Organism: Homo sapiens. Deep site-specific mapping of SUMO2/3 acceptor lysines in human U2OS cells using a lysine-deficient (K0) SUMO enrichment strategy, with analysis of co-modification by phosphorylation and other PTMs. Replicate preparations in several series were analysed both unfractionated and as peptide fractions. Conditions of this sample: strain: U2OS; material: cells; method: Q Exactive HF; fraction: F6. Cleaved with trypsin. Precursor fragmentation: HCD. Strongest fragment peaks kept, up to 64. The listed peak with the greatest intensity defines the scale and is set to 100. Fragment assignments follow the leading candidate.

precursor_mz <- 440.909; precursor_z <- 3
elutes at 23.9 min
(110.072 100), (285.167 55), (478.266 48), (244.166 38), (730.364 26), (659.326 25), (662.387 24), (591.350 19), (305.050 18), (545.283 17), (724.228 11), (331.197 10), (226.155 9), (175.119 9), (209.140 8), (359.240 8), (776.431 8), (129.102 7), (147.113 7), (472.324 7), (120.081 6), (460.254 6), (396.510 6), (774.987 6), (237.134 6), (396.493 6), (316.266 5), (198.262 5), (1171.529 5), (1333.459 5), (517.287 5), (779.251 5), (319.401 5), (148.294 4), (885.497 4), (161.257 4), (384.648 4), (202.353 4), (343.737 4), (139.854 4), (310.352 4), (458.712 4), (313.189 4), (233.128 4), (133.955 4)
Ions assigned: 120.081 [imm. F]; 129.102 [y1-18]; 147.113 [y1]; 226.155 [y2-18]; 244.166 [y2]; 285.167 [b2]; 313.189 [y3-18]; 331.197 [y3]; 460.254 [y4-18]; 478.266 [y4]; 517.287 [a4]; 545.283 [b4]; 591.350 [y5]; 659.326 [b5]; 662.387 [y6]; 730.364 [b6]; 776.431 [y7]
First choice: RQPYNAIFSPK (confidence 0.99)
Modified residues: none; Molecular formula: C61H93N17O16; Calculated mass: 1319.6986 Da; Matched intensity: 55%; Bond coverage: 8 of 10; Protein's organism: Homo sapiens